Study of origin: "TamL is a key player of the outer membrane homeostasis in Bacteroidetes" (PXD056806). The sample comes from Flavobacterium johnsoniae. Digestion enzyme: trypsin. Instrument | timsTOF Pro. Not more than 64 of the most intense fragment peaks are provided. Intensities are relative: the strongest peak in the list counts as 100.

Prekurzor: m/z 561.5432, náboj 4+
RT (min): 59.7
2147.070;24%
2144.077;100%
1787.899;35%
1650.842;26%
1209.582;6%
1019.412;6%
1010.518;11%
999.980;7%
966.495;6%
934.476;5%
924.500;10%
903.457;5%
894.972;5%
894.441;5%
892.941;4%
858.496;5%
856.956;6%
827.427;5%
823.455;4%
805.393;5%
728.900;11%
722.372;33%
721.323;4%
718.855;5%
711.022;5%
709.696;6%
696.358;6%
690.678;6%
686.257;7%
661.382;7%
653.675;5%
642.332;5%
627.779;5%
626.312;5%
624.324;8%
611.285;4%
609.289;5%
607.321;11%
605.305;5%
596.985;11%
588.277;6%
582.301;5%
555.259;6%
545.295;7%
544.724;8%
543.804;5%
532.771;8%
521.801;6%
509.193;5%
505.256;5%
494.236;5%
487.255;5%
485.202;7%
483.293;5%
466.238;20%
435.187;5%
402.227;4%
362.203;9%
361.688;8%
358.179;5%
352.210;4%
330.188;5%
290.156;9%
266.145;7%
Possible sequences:
* VGEGIHLTLNENSVRFDTNK 0.90
Modifications: none
Calculated monoisotopic mass: 2242.1342 Da
Precursor mass error: +4.2 ppm
Matched intensity: 35%
Bonds covered: 9 of 19
Source protein: Outer membrane protein OmpA (SAMN05444388_103241, A0A1M5KWV7)
Taxon: Flavobacterium johnsoniae
Observed mass: 2242.144 Da
Order not shown by the fragments: E3-I5, L7-T8, L9-N10, S13-D17, T18-K20
Annotated peaks: y3 (362.203), y8 (966.495), y10 (1209.582), y10^2 (605.305), y12^2 (718.855), y14 (1650.842), y15 (1787.899), y15^2 (894.441), y18^3 (696.358), y19 (2144.077), b11^2 (582.301)